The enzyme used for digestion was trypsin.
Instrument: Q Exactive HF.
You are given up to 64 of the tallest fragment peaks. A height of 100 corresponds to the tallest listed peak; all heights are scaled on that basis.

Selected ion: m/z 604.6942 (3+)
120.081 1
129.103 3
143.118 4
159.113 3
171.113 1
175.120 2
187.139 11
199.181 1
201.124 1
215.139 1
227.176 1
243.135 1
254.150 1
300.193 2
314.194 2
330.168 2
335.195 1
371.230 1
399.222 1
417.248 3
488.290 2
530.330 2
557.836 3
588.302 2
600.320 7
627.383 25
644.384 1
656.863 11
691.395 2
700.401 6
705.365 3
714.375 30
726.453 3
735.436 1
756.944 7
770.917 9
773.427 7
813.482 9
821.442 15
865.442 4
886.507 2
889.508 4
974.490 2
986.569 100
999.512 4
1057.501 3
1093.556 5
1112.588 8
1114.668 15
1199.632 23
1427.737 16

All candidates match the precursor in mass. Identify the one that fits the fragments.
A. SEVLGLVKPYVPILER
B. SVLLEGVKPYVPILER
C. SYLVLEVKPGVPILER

Candidate B: SVLLEGVKPYVPILER. Matched fragment ions of the b and y series: 10 for A, 14 for B and 6 for C.

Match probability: 0.99
Fragment ions: y8 (986.569), y5 (627.383), y9 (1114.668), y14 2+ (813.482), y13 2+ (756.944), y12 2+ (700.401), y7 (889.508), a2 (159.113), y9 2+ (557.836), y3 (417.248), y6 (726.453), b3 (300.193), y12-H2O 2+ (691.395), y5 2+ (314.194), internal-VKPY (488.290), y4 (530.330), y1 (175.120), internal-LE-CO (215.139), internal-LL-CO (199.181), internal-LL (227.176), internal-LE (243.135), internal-LEGV (399.222)